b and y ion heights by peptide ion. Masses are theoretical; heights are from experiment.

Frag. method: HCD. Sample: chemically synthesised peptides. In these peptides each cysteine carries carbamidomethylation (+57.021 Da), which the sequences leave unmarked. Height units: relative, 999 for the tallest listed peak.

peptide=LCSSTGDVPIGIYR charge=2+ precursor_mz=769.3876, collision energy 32
(175.1190) 80 [y1]
(274.1220) 320 [b2]
(338.1823) 140 [y2]
(361.1540) 70 [b3]
(451.2664) 10 [y3]
(508.2878) 160 [y4]
(621.3719) 30 [y5]
(718.4246) 999 [y6]
(721.2821) 30 [b7]
(817.4930) 549 [y7]
(932.5200) 140 [y8]
(989.5414) 450 [y9]
(1090.5891) 300 [y10]
(1177.6212) 300 [y11]
(1264.6532) 889 [y12]
(1424.6838) 30 [y13]

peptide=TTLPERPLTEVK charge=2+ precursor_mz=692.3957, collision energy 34
(147.1128) 350 [y1]
(203.1026) 310 [b2]
(246.1812) 330 [y2]
(375.2238) 10 [y3]
(421.7584) 10 [y7(2+)]
(476.2715) 40 [y4]
(534.8060) 290 [y9(2+)]
(591.3481) 140 [y10(2+)]
(641.8719) 40 [y11(2+)]
(686.4083) 50 [y6]
(698.3832) 50 [b6]
(795.4359) 60 [b7]
(842.5094) 60 [y7]
(908.5200) 60 [b8]
(971.5520) 10 [y8]
(1009.5677) 70 [b9]
(1068.6047) 999 [y9]
(1138.6102) 619 [b10]
(1181.6888) 170 [y10]
(1237.6787) 130 [b11]

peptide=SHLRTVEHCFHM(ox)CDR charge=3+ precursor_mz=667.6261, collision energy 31
(175.1190) 639 [y1]
(225.0982) 410 [b2]
(367.6391) 150 [y5(2+)]
(412.2247) 210 [b7(2+)]
(441.1733) 90 [y6(2+)]
(450.1765) 170 [y3]
(480.7541) 480 [b8(2+)]
(521.1886) 350 [y7(2+)]
(560.7695) 649 [b9(2+)]
(589.7181) 250 [y8(2+)]
(597.2119) 180 [y4]
(634.3036) 380 [b10(2+)]
(694.3995) 110 [b6]
(702.8331) 470 [b11(2+)]
(734.2709) 360 [y5]
(776.3508) 80 [b12(2+)]
(823.4421) 999 [b7]
(881.3393) 320 [y6]
(888.8900) 180 [y13(2+)]
(913.8796) 210 [b14(2+)]
(960.5010) 509 [b8]
(1041.3699) 180 [y7]
(1120.5316) 100 [b9]
(1267.6001) 140 [b10]

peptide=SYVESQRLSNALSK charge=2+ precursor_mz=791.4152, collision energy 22
(147.1128) 320 [y1]
(234.1448) 999 [y2]
(251.1026) 220 [b2]
(347.2289) 400 [y3]
(350.1711) 100 [b3]
(418.2660) 100 [y4]
(552.3120) 220 [y10(2+)]
(616.8333) 120 [y11(2+)]
(618.3044) 350 [b11(2+)]
(619.3409) 90 [y6]
(666.3675) 320 [y12(2+)]
(718.3624) 380 [b13(2+)]
(732.4250) 70 [y7]
(850.4053) 280 [b7]
(963.4894) 120 [b8]
(1103.6167) 110 [y10]
(1164.5643) 100 [b10]
(1235.6014) 440 [b11]
(1348.6855) 839 [b12]
(1435.7175) 260 [b13]